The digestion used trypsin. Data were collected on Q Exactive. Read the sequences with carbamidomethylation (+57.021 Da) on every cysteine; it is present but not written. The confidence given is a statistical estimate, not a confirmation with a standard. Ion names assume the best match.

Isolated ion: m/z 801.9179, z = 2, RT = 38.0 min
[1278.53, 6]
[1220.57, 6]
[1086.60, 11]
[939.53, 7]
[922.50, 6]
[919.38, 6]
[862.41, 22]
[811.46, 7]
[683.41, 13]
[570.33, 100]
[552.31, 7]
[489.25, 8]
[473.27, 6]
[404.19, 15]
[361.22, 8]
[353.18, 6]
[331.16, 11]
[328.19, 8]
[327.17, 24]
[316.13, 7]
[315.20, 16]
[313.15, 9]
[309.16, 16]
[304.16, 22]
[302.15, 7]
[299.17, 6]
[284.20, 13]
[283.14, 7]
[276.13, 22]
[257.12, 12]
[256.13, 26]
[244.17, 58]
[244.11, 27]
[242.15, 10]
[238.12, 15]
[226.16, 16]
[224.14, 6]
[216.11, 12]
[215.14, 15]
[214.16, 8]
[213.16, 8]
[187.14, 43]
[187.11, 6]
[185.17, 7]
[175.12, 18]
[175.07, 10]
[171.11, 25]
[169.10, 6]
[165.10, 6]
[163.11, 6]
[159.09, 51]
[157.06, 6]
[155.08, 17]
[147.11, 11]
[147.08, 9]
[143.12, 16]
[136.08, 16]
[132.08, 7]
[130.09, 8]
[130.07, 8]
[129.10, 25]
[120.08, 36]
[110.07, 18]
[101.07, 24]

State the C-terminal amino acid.
That is lysine (K).

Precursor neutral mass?
It is 1601.821 Da, since (m/z − 1.00728) × 2 gives that value.

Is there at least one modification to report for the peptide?
No, there is none to report.

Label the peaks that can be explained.
- y1, 147.11
- y2, 244.17
- y3, 315.20
- y5, 473.27
- y6, 570.33
- y7, 683.41
- y8, 811.46
- y9, 939.53
- y10, 1086.60
- b2, 175.07
- b4, 331.16
- y1-H2O, 129.10
- y1-NH3, 130.09
- y2-H2O, 226.16
- y6-H2O, 552.31
- y9-NH3, 922.50
- b2-H2O, 157.06
- b3-H2O, 256.13
- b4-H2O, 313.15
- a2, 147.08
- int. PG, 155.08
- int. AP, 169.10
- int. SV, 187.11
- int. QI-CO, 214.16
- int. GW-CO, 216.11
- int. QI, 242.15
- int. GW, 244.11
- int. QQ, 257.12
- int. FQ, 276.13
- int. PGTA, 327.17
- int. FQQ, 404.19
- imm Q, 101.07
- imm F, 120.08
- imm W, 159.09

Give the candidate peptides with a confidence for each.
SSVGWFQQIPGTAPK [99%]

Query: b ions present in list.
b2 and b4.

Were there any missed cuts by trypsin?
Count: 0.

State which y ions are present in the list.
y1, y2, y3, y5, y6, y7, y8, y9 and y10.